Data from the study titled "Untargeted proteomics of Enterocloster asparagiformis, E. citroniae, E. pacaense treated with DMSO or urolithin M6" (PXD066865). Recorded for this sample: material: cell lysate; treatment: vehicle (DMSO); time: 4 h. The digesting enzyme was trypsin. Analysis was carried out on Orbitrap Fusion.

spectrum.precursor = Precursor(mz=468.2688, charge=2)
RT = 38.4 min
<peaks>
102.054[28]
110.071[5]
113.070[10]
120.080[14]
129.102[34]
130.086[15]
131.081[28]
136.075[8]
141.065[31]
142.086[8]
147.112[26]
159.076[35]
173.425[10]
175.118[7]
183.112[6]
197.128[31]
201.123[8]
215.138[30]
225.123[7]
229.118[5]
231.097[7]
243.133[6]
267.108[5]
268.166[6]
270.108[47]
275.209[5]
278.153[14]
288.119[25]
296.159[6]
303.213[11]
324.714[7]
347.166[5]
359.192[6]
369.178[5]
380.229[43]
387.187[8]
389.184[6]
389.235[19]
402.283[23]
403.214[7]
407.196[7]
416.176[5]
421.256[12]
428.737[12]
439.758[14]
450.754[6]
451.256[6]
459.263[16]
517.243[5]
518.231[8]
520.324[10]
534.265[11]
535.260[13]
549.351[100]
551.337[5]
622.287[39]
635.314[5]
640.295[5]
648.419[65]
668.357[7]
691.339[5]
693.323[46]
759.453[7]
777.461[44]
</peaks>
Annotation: 147.11 -> y1 +K; 303.21 -> y2 +R; 402.28 -> y3 +V; 549.35 -> y4 +F; 648.42 -> y5 +V; 324.71 -> y5 2+; 777.46 -> y6 +E; 389.24 -> y6 2+; 439.76 -> y7 2+ +T; 159.08 -> b2 +GT; 288.12 -> b3 +E; 387.19 -> b4 +V; 129.10 -> y1-H2O; 130.09 -> y1-NH3; 759.45 -> y6-H2O; 380.23 -> y6-H2O 2+; 141.07 -> b2-H2O; 270.11 -> b3-H2O; 369.18 -> b4-H2O; 131.08 -> a2; 359.19 -> a4; 459.26 -> prec-H2O 2+; 201.12 -> int. EV-CO; 229.12 -> int. EV; 231.10 -> int. TE; 102.05 -> Imm-E; 120.08 -> Imm-F
Best candidate: GTEVFVRK
Conf.: 99%
PTMs: none; Molecular formula: C42H70N12O12; Precursor error: -0.6 ppm; Matched intensity: 63%; Backbone bonds with an ion: 7 of 7; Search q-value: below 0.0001; Protein: FeoA family protein (WMQ36_17380, A0ABV1D8N4); Position in protein: 36-43; Observed mass: 934.523 Da; Order taken from the database: none